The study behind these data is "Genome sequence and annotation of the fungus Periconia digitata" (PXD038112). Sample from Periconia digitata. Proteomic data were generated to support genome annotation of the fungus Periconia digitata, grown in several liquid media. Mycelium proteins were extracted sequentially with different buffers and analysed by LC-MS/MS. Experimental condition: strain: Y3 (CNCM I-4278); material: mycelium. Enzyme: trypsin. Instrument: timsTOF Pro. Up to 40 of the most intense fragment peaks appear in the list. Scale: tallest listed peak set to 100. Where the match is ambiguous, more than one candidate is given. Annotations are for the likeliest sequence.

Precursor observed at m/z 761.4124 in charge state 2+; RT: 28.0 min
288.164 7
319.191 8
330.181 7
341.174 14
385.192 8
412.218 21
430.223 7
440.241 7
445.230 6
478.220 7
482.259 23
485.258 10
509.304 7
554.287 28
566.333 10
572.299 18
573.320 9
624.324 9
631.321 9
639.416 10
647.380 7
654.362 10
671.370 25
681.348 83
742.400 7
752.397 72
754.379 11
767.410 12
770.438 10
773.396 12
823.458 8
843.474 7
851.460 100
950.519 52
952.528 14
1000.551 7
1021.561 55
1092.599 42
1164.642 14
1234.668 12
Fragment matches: y3 (319.19); b4-H2O (341.17); b5-H2O (412.22); b5 (430.22); y4 (482.26); b7-H2O (554.29); b7 (572.30); y13-H2O^2 (573.32); y6 (624.32); b8 (671.37); y7 (681.35); y8 (752.40); b9 (770.44); b10-H2O (823.46); y9 (851.46); y10 (950.52); y11 (1021.56); y12 (1092.60); y14 (1234.67)
Leading candidate: SVTAAAAVVAGAAYTAK
How sure: secure, 99%
PTMs: none
Formula: C67H112N18O22
Theoretical neutral mass: 1520.8199 Da
Backbone bonds with an ion: 10 of 16
Taxon: Periconia digitata
Residues the ladder does not order: S1-T3, T15-K17